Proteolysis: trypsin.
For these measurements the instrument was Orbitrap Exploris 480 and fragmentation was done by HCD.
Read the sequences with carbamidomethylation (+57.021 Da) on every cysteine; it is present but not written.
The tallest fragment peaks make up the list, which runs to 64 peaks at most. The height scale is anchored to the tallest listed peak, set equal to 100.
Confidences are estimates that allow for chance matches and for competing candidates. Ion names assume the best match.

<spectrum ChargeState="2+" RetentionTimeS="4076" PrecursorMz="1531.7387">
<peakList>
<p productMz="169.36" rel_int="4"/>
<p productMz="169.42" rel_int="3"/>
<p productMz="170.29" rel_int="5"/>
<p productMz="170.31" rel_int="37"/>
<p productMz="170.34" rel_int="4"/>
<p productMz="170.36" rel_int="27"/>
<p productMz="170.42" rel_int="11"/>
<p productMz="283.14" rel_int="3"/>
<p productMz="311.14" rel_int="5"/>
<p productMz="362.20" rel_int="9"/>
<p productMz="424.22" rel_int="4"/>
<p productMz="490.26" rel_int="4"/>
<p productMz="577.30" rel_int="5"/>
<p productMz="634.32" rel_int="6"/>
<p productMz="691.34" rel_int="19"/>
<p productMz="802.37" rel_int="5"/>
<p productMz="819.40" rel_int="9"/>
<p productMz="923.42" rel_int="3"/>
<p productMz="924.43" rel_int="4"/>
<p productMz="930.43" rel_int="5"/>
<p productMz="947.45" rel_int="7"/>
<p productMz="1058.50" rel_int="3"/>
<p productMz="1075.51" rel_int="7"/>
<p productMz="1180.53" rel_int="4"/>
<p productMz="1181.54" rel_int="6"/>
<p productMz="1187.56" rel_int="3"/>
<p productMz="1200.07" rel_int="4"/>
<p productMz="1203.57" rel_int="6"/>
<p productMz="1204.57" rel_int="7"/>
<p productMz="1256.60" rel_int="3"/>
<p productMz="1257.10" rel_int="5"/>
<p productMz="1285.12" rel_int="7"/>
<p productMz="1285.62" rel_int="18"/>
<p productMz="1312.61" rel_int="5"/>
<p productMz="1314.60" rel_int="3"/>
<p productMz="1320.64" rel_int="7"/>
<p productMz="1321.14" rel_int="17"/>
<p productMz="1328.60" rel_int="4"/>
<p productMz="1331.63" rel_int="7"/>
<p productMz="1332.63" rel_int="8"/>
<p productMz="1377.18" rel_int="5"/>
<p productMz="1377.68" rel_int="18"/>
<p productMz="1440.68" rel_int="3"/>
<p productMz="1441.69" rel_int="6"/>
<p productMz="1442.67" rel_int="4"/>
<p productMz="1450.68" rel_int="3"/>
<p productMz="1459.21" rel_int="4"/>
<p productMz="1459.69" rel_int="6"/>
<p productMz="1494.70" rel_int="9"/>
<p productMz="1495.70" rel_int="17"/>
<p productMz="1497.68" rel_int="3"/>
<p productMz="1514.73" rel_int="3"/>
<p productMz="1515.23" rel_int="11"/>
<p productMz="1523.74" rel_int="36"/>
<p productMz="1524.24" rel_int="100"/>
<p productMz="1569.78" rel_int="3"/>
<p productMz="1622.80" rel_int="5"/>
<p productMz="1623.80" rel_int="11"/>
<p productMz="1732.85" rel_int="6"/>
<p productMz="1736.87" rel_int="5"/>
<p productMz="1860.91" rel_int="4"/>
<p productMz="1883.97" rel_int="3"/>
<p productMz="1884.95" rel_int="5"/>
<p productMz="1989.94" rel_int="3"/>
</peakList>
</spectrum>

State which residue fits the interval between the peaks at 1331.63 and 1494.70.
The gap amounts to 163.07; the matching residue is tyrosine (Y) at residue mass 163.06.

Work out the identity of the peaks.
362.20 y3; 490.26 y4; 577.30 y5; 634.32 y6; 691.34 y7; 819.40 y8; 947.45 y9; 1075.51 y10; 1203.57 y11; 1331.63 y12; 1494.70 y13; 1622.80 y14; 311.14 b2; 424.22 b3; 923.42 b8; 1180.53 b10; 1440.68 b12; 802.37 y8-NH3; 930.43 y9-NH3; 1314.60 y12-NH3; 283.14 a2; 1181.54 b10 13C; 1204.57 y11 13C; 1332.63 y12 13C

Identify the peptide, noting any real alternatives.
FYLAGNQEQEFLKYQQQQQGGSQSQK
Estimated confidence: near certain

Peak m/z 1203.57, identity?
Ion: y11. m/z: 1203.57. Corresponds to the last 11 residues (QQQQGGSQSQK), charge 1+.

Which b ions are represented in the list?
b2, b3, b8, b10 and b12.

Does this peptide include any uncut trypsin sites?
The chain stayed uncut after K13, which makes 1.

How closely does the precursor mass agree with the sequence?
theoretical_mz=1531.7338; error=+3.2 ppm.